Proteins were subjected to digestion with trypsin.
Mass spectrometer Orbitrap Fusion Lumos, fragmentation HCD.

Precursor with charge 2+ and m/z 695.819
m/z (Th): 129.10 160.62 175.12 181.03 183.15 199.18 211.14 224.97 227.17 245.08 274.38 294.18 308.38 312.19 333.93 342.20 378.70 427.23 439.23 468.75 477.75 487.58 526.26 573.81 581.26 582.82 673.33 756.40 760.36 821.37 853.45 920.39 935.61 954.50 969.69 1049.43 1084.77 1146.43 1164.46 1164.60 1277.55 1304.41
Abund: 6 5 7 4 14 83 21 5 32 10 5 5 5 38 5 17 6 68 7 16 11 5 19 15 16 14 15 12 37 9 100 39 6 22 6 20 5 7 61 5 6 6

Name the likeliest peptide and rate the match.
1. LLN[Deamidated]EC[Carbamidomethyl]SFSYTR, 99%

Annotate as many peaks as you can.
- 175.12: y1
- 199.18: a2
- 227.17: b2
- 245.08: N[Deamidated]E internal
- 342.20: b3
- 439.23: y3
- 526.26: y4
- 673.33: y5
- 760.36: y6
- 920.39: y7
- 1049.43: y8
- 1146.43: y9-H2O
- 1164.46: y9
- 1277.55: y10

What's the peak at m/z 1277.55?
Assignment for m/z 1277.55: y10, i.e. the last 10 residues (LNECSFSYTR), charge 1+.

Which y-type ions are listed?
y1, y3, y4, y5, y6, y7, y8, y9 and y10.

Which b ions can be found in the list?
b2 and b3.